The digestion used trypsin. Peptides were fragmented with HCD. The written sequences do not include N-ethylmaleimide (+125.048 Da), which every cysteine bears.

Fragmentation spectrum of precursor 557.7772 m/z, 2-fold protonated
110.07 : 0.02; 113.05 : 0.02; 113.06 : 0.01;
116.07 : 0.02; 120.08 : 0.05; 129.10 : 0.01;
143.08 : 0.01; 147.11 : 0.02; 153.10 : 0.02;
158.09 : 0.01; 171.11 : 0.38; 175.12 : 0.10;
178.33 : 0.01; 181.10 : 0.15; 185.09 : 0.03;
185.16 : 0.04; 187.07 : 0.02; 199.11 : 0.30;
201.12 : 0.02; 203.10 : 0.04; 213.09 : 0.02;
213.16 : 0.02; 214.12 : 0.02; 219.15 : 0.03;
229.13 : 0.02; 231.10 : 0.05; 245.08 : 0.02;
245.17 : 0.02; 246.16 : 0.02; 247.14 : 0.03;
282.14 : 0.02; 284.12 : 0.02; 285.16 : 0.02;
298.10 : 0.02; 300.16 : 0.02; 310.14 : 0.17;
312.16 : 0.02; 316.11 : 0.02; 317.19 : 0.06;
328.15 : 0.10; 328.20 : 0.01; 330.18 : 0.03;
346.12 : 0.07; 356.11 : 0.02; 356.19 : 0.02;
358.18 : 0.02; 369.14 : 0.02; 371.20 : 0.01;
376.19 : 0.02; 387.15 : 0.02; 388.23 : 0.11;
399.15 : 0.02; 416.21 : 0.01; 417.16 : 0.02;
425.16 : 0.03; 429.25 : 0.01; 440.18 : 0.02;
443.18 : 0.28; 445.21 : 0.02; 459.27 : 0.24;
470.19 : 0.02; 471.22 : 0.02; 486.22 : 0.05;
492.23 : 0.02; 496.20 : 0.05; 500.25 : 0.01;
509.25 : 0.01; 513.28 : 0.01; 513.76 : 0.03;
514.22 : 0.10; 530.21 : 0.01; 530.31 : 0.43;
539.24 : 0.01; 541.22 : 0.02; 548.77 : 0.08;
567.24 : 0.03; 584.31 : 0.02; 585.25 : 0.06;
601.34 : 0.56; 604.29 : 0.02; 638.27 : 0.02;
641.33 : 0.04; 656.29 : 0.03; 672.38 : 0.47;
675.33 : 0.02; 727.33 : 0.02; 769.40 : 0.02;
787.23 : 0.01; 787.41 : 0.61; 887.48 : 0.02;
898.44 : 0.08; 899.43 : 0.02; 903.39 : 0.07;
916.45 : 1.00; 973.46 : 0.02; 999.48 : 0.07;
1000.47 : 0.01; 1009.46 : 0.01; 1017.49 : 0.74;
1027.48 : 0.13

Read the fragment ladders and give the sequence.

Precursor m/z = 557.7772, charge = 2+, neutral mass = 1113.540 Da.

y-ion ladder, read starting at the C-terminus, from H2O plus a proton (19.018):
y1 175.12: +156.10 = R
y2 246.16: +71.04 = A
y3 317.19: +71.03 = A
y4 388.23: +71.04 = A
y5 459.27: +71.04 = A
y6 530.31: +71.04 = A
y7 601.34: +71.03 = A
y8 672.38: +71.04 = A
y9 787.41: +115.03 = D
y10 916.45: +129.04 = E
y11 1017.49: +101.04 = T
Between the last y ion and the whole peptide (MH+): 97.06 = P

b series | from N-terminus | start H+ (1.007):
b2 199.11: +198.10 = a gap that fits P + T (order open)
b3 328.15: +129.04 = E
b4 443.18: +115.03 = D
b5 514.22: +71.04 = A
b6 585.25: +71.03 = A
b7 656.29: +71.04 = A
b8 727.33: +71.04 = A

For the matched peptide, PTEDAAAAAAAR, the calculated mass is 1113.541 Da.

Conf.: 99%
Explained peaks: y1 at 175.12; y2 at 246.16; y3 at 317.19; y4 at 388.23; y5 at 459.27; y6 at 530.31; y7 at 601.34; y8 at 672.38; y9 at 787.41; y10 at 916.45; y11 at 1017.49; y11^2 at 509.25; b2 at 199.11; b3 at 328.15; b4 at 443.18; b5 at 514.22; b6 at 585.25; b7 at 656.29; b8 at 727.33; y1-NH3 at 158.09; y4-NH3 at 371.20; y6-NH3 at 513.28; y9-H2O at 769.40; y10-H2O at 898.44; y10-NH3 at 899.43; y11-H2O at 999.48; y11-NH3 at 1000.47; y11-H2O^2 at 500.25; b2-H2O at 181.10; b3-H2O at 310.14; b4-H2O at 425.16; b5-H2O at 496.20; b6-H2O at 567.24; b7-H2O at 638.27; a2 at 171.11; a5 at 486.22; parent-H2O^2 at 548.77; AA internal at 143.08; DA internal at 187.07; TE-CO internal at 203.10; TE-H2O internal at 213.09; AAA internal at 214.12; TE internal at 231.10; ED internal at 245.08; AAAA internal at 285.16; EDA-H2O internal at 298.10; EDA internal at 316.11; TED internal at 346.12; EDAA internal at 387.15; TEDA internal at 417.16